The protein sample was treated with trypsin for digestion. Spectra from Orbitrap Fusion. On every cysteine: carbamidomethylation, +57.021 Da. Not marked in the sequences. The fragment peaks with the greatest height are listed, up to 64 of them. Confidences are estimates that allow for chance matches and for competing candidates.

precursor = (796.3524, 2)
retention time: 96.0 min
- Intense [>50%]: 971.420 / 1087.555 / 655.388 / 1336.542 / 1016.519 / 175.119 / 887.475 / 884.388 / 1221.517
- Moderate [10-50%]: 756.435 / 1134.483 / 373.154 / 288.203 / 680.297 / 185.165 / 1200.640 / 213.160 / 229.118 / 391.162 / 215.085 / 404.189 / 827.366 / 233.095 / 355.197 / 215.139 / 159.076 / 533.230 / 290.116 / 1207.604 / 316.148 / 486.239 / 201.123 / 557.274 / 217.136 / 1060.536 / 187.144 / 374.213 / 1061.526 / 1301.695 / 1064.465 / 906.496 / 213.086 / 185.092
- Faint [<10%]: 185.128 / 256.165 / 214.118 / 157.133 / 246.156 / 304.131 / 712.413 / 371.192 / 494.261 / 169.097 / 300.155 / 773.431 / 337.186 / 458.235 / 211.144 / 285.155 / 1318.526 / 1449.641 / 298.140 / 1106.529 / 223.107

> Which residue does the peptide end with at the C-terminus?
That is arginine (R).

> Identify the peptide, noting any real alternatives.
#1 AAIDSYSGFFENDR - firm

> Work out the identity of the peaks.
175.119: y1+, 256.165: b3+, 298.140: internal IDS-H2O, 300.155: internal AID, 316.148: internal IDS, 371.192: b4+, 404.189: y3+, 533.230: y4+, 680.297: y5+, 827.366: y6+, 884.388: y7+, 971.420: y8+, 1134.483: y9+, 1221.517: y10+, 1318.526: y11-H2O+, 1336.542: y11+
Looks chimeric with: SAMTLAEMTPALQAR/2 at m/z 795.90, with 159.076: b2+, 246.156: y2+, 290.116: b3+, 374.213: y3+, 391.162: b4+, 655.388: y6+, 756.435: y7+, 887.475: y8+, 1016.519: y9+, 1087.555: y10+, 1200.640: y11+, 1301.695: y12+